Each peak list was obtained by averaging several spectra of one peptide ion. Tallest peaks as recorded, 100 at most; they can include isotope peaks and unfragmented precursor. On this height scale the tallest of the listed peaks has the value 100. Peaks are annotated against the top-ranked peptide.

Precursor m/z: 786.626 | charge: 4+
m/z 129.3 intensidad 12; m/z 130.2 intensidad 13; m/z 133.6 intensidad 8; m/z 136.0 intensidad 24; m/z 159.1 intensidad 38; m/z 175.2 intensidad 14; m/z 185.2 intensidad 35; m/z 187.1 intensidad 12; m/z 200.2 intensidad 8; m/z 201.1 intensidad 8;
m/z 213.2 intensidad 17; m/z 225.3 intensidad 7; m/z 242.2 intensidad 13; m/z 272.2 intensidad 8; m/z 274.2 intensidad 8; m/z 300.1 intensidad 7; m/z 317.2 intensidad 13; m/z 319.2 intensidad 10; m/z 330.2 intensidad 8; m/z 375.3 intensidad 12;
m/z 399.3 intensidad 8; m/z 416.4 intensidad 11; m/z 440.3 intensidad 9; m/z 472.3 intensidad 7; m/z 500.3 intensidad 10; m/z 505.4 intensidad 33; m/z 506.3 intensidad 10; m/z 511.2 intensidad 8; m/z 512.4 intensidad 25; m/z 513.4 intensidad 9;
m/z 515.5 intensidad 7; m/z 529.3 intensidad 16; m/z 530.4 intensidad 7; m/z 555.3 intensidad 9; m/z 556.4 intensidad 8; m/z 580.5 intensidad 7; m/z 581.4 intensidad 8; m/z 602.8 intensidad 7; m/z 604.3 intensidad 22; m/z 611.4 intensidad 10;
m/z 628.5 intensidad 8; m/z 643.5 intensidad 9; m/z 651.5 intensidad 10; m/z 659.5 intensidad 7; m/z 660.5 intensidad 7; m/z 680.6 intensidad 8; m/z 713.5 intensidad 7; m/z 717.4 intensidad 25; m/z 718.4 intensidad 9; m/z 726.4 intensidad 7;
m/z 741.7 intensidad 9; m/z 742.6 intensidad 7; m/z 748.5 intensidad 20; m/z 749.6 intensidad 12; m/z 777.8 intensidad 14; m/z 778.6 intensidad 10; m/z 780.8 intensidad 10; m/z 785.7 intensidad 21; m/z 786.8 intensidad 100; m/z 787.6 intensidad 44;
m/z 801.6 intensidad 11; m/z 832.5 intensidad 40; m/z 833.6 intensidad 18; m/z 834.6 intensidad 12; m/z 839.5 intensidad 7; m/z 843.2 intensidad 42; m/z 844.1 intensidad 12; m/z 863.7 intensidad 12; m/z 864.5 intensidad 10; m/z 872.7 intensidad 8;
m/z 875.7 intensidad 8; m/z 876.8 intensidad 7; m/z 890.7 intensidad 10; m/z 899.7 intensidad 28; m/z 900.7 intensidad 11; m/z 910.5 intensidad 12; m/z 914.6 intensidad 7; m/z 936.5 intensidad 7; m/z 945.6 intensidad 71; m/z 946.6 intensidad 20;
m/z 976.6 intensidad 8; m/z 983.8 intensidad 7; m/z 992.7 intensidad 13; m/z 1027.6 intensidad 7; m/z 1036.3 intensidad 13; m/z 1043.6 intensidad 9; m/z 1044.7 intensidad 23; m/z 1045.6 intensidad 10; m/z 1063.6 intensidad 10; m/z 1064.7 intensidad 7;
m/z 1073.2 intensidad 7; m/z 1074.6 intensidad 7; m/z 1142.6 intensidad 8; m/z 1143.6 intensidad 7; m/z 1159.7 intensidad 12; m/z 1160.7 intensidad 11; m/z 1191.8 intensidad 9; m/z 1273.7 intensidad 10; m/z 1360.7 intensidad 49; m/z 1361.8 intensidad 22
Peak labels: 136.0: Y immonium, 159.1: W immonium, 175.2: y(1), 242.2: b(2), 375.3: y(3), 512.4: y(4), 513.4: y(4) isotope, 581.4: b(5), 611.4: y(5), 680.6: b(6), 748.5: y(6), 749.6: y(6) isotope, 843.2: y(14) 2+, 863.7: y(7), 899.7: y(15) 2+, 910.5: b(8), 976.6: y(8), 992.7: y(16) 2+, 1036.3: y(17) 2+, 1063.6: y(9), 1064.7: y(9) isotope, 1142.6: b(10)-H2O, 1191.8: y(10)
Call: LQNPQVDDYSWLDSYQQSIDHVHSLR
Posterior probability: 99%
Formula: C138H203N39O46
Calculated monoisotopic mass: 3142.4744 Da
Explained intensity: 25%
Backbone bonds with an ion: 17 of 25
Order taken from the database: L1-Q2, N3-Q5, D13-Q16, S24-L25

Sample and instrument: Sample origin: Zea mays. Fragmentation technique: HCD. Fragment tolerance: 0.5 m/z.